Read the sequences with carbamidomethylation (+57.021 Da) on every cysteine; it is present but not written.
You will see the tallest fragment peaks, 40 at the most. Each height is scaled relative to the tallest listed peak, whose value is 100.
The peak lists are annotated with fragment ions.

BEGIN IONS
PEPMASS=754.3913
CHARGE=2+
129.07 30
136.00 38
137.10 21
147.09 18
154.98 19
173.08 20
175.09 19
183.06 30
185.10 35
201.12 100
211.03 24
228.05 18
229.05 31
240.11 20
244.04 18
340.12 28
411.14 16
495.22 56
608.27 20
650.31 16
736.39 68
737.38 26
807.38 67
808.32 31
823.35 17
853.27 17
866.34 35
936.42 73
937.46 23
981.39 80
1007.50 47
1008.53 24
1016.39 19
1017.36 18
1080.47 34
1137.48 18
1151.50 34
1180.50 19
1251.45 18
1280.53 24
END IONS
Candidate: no peptide assigned
Neutral mass: 1506.768 Da

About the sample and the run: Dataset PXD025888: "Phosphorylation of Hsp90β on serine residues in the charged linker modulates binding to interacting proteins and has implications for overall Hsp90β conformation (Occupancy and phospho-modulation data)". The sample was taken from Homo sapiens. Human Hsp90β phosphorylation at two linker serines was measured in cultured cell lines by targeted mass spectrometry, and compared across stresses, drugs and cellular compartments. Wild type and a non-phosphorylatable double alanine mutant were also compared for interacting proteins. Data acquired on Orbitrap Fusion. MS2 resolution: low (0.5 m/z tolerance).